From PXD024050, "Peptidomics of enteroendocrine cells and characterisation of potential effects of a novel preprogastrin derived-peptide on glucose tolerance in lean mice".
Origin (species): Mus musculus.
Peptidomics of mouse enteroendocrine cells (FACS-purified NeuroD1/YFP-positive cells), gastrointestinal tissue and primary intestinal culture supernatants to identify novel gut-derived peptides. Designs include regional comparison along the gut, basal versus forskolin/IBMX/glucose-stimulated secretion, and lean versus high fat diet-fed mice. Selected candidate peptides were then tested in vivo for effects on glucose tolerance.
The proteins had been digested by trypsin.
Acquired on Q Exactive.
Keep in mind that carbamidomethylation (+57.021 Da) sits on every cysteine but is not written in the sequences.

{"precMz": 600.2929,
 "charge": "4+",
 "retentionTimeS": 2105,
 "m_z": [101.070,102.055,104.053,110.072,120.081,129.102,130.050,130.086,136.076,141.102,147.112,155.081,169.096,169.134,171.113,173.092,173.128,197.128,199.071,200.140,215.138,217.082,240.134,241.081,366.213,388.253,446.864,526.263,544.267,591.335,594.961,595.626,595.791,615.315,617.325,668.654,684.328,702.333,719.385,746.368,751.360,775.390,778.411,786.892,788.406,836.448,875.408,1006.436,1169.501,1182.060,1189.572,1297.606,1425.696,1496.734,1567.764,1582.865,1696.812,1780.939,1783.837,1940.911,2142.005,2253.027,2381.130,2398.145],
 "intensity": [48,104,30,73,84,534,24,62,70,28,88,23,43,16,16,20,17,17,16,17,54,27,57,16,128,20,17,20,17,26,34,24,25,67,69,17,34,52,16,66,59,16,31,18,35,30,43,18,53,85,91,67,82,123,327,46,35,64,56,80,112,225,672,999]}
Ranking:
* KQAESASEAAKKYMEENDQLK, 99%
PTMs: none
Mass error: -2.4 ppm
Explained intensity: 67%
Cleavages seen: 15 of 20
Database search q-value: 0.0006
Order taken from the database: K1-Q2, A3-S5, N17-D18, Q19-L20
Peak annotations: y1 at 147.112; y3 at 388.253; y5 at 617.325; y6 at 746.368; y7 at 875.408; y8 at 1006.436; y9 at 1169.501; y10 at 1297.606; y11 at 1425.696; y12 at 1496.734; y13 at 1567.764; y14 at 1696.812; y15 at 1783.837; y19 at 2142.005; b5 at 544.267; b6 at 615.315; b7 at 702.333; b20^3 at 751.360; y1-18 at 129.102; y1-17 at 130.086; y13-18^2 at 775.390; y20-17 at 2253.027; b2-17 at 240.134; b2-18^2 at 120.081; b5-18 at 526.263; b7-18 at 684.328; precursor-18^4 at 595.791; precursor at 2398.145; immonium Q at 101.070; immonium E at 102.055; immonium M at 104.053; immonium Y at 136.076